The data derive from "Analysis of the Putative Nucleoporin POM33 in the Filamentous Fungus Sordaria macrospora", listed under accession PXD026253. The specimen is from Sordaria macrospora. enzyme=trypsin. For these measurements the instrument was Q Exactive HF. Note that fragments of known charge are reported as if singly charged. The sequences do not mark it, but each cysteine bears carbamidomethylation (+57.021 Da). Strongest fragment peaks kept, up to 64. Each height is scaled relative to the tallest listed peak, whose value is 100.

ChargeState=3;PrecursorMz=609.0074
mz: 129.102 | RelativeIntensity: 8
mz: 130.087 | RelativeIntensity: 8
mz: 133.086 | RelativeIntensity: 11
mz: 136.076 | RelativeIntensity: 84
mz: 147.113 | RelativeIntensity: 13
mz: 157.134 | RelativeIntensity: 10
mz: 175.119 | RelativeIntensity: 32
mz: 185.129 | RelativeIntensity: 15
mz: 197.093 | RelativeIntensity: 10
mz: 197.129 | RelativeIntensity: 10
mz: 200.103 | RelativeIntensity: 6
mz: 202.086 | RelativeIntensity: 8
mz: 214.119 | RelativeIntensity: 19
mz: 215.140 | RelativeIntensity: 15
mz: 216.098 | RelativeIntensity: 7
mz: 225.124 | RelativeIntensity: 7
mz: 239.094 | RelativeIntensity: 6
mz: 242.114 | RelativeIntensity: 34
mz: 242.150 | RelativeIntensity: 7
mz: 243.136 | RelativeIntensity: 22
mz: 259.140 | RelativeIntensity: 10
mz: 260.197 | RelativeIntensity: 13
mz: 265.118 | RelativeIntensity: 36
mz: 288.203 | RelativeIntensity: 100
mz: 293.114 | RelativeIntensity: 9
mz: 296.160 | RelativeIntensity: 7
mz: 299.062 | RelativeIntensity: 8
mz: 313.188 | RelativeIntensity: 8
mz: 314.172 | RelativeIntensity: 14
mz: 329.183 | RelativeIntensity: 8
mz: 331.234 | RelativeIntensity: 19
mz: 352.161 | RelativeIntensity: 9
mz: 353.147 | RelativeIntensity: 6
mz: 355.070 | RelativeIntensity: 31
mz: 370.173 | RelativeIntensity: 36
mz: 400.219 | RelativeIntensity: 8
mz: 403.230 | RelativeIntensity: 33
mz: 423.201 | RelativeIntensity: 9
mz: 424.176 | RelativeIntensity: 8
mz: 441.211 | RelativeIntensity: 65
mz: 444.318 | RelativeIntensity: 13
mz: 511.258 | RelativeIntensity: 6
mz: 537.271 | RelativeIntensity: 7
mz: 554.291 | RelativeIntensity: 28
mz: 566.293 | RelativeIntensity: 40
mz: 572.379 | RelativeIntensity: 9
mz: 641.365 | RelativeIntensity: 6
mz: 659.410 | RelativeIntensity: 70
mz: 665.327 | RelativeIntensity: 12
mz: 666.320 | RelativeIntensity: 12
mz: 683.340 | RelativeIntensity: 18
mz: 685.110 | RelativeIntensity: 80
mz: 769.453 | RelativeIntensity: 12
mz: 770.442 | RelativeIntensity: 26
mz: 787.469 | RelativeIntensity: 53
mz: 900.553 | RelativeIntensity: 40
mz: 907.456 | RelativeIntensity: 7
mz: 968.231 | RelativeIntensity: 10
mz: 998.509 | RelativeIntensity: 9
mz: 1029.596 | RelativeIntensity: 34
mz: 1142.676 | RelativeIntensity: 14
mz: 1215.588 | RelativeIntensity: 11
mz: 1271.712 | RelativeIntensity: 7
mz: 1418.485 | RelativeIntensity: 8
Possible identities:
- [Formyl]-NVQALEIELQSQLALK, tentative, 45%
Neutral mass: 1824.000 Da
Peaks accounted for: 129.102 -> y1-H2O, 130.087 -> y1-NH3, 147.113 -> y1, 157.134 -> internal AL-CO, 185.129 -> internal AL, 200.103 -> internal QA, 214.119 -> a2, 215.140 -> internal LE-CO, 216.098 -> internal QS, 225.124 -> internal LE-H2O, 242.114 -> b2, 242.150 -> internal LQ, 243.136 -> internal LE, 260.197 -> y2, 296.160 -> internal ALE-H2O, 313.188 -> internal QAL, 314.172 -> internal ALE, 329.183 -> internal LQS, 331.234 -> y3, 352.161 -> b3-H2O, 353.147 -> b3-NH3, 370.173 -> b3, 400.219 -> internal SQLA, 423.201 -> b4-H2O, 441.211 -> b4, 444.318 -> y4, 537.271 -> b5-NH3, 554.291 -> b5, 572.379 -> y5, 659.410 -> y6, 665.327 -> b6-H2O, 683.340 -> b6, 769.453 -> y7-H2O, 770.442 -> y7-NH3, 787.469 -> y7, 900.553 -> y8, 907.456 -> b8-H2O, 1029.596 -> y9, 1142.676 -> y10, 1271.712 -> y11